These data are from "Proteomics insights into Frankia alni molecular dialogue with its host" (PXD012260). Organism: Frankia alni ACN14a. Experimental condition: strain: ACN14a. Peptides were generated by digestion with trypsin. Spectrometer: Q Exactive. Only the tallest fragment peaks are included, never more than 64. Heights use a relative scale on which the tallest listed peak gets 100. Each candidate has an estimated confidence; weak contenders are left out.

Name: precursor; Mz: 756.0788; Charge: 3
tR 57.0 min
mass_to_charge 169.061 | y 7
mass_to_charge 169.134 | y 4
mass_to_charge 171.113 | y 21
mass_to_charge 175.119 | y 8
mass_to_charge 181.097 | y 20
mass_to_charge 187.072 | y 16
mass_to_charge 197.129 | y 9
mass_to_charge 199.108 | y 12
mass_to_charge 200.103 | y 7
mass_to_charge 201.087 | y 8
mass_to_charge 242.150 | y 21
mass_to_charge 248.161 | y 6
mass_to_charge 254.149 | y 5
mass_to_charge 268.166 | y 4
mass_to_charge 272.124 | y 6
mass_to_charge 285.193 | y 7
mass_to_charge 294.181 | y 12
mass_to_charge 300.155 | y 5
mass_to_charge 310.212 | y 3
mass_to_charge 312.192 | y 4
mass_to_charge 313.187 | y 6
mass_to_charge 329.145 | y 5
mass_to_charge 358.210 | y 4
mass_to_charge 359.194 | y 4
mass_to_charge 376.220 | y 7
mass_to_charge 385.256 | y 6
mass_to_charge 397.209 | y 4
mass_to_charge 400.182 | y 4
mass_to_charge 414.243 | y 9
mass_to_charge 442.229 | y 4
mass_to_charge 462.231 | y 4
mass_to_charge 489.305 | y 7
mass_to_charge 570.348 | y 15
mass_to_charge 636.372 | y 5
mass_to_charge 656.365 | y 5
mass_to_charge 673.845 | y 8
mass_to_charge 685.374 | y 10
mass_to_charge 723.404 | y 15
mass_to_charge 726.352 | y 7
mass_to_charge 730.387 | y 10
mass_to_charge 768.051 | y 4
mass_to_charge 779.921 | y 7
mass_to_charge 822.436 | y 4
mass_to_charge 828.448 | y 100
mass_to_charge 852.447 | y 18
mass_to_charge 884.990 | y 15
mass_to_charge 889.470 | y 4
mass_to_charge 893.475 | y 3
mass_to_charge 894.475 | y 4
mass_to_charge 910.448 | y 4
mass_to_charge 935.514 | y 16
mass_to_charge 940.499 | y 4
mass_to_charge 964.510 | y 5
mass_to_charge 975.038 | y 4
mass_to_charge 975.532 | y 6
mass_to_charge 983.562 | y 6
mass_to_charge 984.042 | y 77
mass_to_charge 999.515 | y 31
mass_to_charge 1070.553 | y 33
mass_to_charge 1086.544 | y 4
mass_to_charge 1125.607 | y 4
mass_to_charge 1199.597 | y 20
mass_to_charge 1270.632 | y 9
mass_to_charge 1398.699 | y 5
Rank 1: EGIPTLPVLYALQADDRPAAR
Confidence: 99%
Lower-ranked matches: none
Formula: C101H164N28O31
Theoretical neutral mass: 2265.2117 Da
Explained intensity: 56%
Source protein: Heptaprenyl diphosphate synthase component II (HEPPP synthase subunit 2) (FRAAL1046, Q0RRV4)
Position in protein: 201-221
Observed mass: 2265.215 Da
Residues whose order the peaks leave open: E1-G2, Y10-D15, P18-A20
Fragment ions: {"b2-H2O+": 169.061, "int. PV-CO": 169.134, "y1+": 175.119, "int. PT-H2O": 181.097, "b2+": 187.072, "int. PV": 197.129, "int. PT": 199.108, "int. QA": 200.103, "int. GIP": 268.166, "int. IPT-H2O": 294.181, "b3+": 300.155, "int. LPV": 310.212, "int. IPT": 312.192, "b4+": 397.209, "y4+": 414.243, "y5+": 570.348, "y18+++": 656.365, "y12++": 673.845, "y6+": 685.374, "y13++": 730.387, "y14++": 779.921, "y15++": 828.448, "y16++": 884.990, "y17++": 935.514, "y18-H2O++": 975.038, "y18-H2O++ isotope": 975.532, "y18++": 984.042}
Probably mixed in: LGAAEAFESFLQTK, charge 2, m/z 756.39; its peaks: b2+ 171.113, b3+ 242.150, y2+ 248.161, b4+ 313.187, y3+ 376.220, b5+ 442.229, y4+ 489.305, y5+ 636.372, y6+ 723.404, y7+ 852.447, y8+ 999.515, y9+ 1070.553, y10+ 1199.597, y11+ 1270.632, y13+ 1398.699